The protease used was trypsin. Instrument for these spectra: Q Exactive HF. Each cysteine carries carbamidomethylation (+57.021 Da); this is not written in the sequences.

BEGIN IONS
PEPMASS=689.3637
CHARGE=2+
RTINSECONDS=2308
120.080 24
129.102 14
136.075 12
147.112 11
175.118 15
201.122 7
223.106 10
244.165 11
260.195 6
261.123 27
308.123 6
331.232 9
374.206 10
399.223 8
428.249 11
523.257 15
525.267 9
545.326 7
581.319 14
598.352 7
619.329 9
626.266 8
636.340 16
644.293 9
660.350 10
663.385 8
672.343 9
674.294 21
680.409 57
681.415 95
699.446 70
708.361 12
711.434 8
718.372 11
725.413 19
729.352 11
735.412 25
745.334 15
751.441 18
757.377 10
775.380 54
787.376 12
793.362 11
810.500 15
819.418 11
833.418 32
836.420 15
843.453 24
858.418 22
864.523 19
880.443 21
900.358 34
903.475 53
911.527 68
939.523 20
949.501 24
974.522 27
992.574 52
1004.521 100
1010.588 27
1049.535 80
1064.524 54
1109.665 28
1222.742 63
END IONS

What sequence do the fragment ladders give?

The precursor at m/z 689.3637 with charge 2+ has a neutral mass of 1376.713 Da.

The y-ion series, read from the C-terminus, with a start of 19.018 (water plus a proton):
y1 147.112: +128.094 = K
y2 260.195: +113.083 = L/I
y3 331.232: +71.037 = A
y5 545.326: +214.094 = a gap that could be D + V
y6 660.350: +115.024 = D
y7 775.380: +115.030 = D
y8 903.475: +128.095 = K
y9 1004.521: +101.046 = T
Delta mass, final y ion to intact peptide (MH+): 373.20 = a gap (residues unknown)

b series (read from the N-terminus; start 1.007, a proton):
b2 261.123: +260.116 = a gap that could be L/I + M(+15.99), or P + Y
b3 374.206: +113.083 = L/I
b? 718.372: +344.166 = a gap (residues unknown)

Combined: [gap 260.116]LTKDD[gap 214.094]ALK. These steps give only the mass of each gap. L is written for L/I.

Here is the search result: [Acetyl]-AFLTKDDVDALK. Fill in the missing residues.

260.116 Da is [Acetyl]-AF, whose residues add up to 260.116.
214.094 Da is VD, whose residues add up to 214.095.
Peptide mass: 1376.719 Da (calculated).

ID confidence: 99%
Matched peaks: [(120.08, "imm F"), (129.10, "y1-H2O"), (147.11, "y1"), (260.20, "y2"), (261.12, "b2"), (331.23, "y3"), (374.21, "b3"), (399.22, "internal VDAL"), (428.25, "y4-H2O"), (545.33, "y5"), (660.35, "y6"), (718.37, "b6"), (757.38, "y7-H2O"), (775.38, "y7"), (903.48, "y8"), (1004.52, "y9")]